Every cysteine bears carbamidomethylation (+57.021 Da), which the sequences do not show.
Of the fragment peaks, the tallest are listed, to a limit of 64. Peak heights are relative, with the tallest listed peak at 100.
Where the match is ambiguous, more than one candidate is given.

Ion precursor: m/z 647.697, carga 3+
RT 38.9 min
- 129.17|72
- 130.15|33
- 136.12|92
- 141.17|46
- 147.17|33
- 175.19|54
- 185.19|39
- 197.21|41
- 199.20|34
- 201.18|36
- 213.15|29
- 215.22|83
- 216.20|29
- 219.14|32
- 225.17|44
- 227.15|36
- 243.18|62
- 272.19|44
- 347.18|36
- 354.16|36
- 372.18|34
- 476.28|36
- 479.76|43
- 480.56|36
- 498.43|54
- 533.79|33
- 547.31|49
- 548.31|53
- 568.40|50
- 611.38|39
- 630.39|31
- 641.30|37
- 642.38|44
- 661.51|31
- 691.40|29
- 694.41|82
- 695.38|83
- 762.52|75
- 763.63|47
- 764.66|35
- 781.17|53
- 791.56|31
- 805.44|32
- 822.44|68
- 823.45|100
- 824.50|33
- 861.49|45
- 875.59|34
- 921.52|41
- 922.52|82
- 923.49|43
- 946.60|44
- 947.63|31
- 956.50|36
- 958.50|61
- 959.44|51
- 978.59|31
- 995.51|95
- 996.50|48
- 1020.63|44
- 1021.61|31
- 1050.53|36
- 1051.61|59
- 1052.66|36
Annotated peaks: y1+ 175.19 | y2+ 272.19 | y9+ 995.51 | y9++ 498.43 | y10++ 533.79 | y13++ 661.51 | y16++ 781.17 | b2+ 225.17 | b7+ 691.40 | b8+ 762.52 | b9+ 875.59 | b10+ 946.60 | a2+ 197.21 | b8+ isotope 763.63 | b10+ isotope 947.63 | y9+ isotope 996.50
Putative IDs:
1. (pyro)-QLRPAAAAIAPAVNEGRPR: 99%
Calculated monoisotopic mass: 1940.0704 Da | Bonds covered: 9 of 18 | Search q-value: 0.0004 | Protein: Uncharacterized protein (A0A913YK56) | Residues: 6972-6990 | Species: Exaiptasia diaphana | Order not shown by the fragments: Q1-L2, P4-A6, P11-R17

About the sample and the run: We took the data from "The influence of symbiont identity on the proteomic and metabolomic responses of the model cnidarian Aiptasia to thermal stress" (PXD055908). The biological material was derived from Exaiptasia diaphana. The sample: material: host tissue fraction (symbionts removed). Protein cleavage by trypsin. The instrument was Orbitrap Fusion Lumos, and the fragmentation method was HCD. Fragments were measured at unit resolution, so match them within 0.5 m/z.